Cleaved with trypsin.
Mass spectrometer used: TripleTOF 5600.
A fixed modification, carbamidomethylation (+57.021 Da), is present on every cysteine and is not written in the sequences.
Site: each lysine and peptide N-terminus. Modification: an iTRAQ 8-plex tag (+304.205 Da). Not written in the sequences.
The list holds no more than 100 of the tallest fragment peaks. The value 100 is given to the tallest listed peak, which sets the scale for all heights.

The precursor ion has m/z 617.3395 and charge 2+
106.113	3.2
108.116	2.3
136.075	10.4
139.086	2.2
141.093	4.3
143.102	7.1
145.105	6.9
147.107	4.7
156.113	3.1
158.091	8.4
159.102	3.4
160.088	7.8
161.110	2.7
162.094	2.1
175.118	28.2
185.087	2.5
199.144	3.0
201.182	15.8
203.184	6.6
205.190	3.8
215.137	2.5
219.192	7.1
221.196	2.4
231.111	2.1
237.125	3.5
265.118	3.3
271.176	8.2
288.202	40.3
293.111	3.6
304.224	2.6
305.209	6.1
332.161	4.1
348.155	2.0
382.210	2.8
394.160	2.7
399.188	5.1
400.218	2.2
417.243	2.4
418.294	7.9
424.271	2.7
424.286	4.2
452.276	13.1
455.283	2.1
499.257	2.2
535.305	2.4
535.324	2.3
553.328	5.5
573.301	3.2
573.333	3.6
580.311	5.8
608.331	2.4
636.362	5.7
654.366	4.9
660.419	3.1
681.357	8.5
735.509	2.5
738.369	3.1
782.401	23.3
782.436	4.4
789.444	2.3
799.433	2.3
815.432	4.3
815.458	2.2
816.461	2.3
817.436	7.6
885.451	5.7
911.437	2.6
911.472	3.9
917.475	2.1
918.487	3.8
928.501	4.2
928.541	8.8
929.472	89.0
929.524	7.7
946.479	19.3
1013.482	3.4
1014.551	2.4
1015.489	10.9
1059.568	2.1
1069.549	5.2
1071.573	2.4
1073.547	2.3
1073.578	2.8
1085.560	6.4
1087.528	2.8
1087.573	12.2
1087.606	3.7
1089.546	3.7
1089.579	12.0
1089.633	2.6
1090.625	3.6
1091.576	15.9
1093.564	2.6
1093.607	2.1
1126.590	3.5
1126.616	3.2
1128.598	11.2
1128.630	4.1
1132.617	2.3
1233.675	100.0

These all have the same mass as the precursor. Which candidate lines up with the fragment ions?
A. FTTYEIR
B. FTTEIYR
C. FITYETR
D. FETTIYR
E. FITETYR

A, i.e. FTTYEIR.

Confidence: 0.99
Ions assigned: immonium Y at 136.075; y1-NH3 at 158.091; y1 at 175.118; y2-NH3 at 271.176; y2 at 288.202; internal TYE at 394.160; y3-NH3 at 400.218; y3 at 417.243; a1 at 424.286; b1 at 452.276; b2-H2O at 535.324; b2 at 553.328; y4 at 580.311; prec-H2O++ at 608.331; b3-H2O at 636.362; b3 at 654.366; y5 at 681.357; y6 at 782.401; a4 at 789.444; b4-H2O at 799.433; b4 at 817.436; a5 at 918.487; b5 at 946.479; b6 at 1059.568; prec at 1233.675